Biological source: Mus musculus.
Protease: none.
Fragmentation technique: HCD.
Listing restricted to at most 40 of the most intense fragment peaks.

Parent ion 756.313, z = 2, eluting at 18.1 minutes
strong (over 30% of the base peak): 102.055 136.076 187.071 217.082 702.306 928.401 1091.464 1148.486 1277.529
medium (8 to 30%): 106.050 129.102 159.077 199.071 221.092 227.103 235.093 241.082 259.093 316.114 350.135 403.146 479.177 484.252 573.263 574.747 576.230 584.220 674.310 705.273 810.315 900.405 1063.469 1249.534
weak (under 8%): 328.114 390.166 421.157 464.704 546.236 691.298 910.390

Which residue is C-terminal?
S = serine.

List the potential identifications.
- RASEEEPEYGEES, almost certain, 99%

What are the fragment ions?
immonium E (102.06); y1 (106.05); immonium Y (136.08); internal-AS (159.08); internal-GE (187.07); y2-H2O (217.08); internal-YG (221.09); internal-EP (227.10); y2 (235.09); internal-EE-H2O (241.08); internal-EE (259.09); internal-GEE (316.11); internal-EYG (350.14); internal-PEY (390.17); y4-H2O (403.15); y4 (421.16); b8++ (464.70); internal-EYGE (479.18); b9++ (546.24); b5 (573.26); b10++ (574.75); internal-PEYGE (576.23); y5 (584.22); a6 (674.31); b6 (702.31); internal-PEYGEE (705.27); y7 (810.32); a8 (900.41); b8-H2O (910.39); b8 (928.40); a9 (1063.47); b9 (1091.46); b10 (1148.49); a11 (1249.53); b11 (1277.53)